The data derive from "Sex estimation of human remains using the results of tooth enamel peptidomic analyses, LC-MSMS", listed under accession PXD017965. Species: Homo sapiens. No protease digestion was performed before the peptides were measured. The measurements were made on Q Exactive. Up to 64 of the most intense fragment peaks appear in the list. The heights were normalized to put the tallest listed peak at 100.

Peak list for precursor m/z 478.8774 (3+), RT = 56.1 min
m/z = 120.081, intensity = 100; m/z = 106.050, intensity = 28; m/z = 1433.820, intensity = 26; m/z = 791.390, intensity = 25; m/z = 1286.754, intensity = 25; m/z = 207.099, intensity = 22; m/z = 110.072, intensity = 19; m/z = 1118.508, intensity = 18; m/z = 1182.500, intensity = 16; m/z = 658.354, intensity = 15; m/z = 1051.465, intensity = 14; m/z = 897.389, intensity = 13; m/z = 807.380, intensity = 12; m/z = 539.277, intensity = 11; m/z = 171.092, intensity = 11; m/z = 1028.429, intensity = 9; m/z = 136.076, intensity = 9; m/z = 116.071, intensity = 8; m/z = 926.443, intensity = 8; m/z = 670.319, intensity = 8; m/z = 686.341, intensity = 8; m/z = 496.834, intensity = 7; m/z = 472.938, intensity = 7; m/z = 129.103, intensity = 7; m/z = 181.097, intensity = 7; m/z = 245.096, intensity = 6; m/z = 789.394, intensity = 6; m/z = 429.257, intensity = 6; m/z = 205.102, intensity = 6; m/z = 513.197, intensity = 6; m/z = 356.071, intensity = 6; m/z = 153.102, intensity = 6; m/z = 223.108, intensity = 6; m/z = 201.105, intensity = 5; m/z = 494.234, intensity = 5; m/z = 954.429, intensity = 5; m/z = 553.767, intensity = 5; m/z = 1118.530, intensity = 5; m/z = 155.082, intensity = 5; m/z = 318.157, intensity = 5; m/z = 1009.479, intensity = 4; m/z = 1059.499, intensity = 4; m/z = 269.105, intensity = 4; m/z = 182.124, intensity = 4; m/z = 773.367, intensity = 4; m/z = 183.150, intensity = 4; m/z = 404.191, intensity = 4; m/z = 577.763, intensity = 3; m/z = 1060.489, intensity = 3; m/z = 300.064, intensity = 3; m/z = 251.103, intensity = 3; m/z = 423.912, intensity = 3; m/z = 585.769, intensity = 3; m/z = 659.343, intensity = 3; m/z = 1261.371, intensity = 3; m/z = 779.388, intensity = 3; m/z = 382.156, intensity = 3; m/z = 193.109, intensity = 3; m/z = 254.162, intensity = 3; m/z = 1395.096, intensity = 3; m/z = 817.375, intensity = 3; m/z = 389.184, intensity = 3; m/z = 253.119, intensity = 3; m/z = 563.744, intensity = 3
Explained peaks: y1 (106.05) | imm(H) (110.07) | imm(F) (120.08) | b2-CH4SO (181.10) | b2 (245.10) | y2 (253.12) | y4-H2O (389.18) | b4 (513.20) | internal PRMPG (539.28) | internal PRMPGF (686.34) | y7-H2O (773.37) | y7 (791.39) | b7 (897.39) | b8 (1028.43) | y9 (1059.50) | b10-CH4SO (1118.51) | b10 (1182.50)
ID: M(ox)PMHMPRMPGFS [0.90] or MPM(ox)HMPRMPGFS [0.10]
Modified residues: oxidation on M1 | Elemental formula: C61H95N17O15S4 | Matched intensity: 47% | Cleavages seen: 8 of 11 | Taxon: Homo sapiens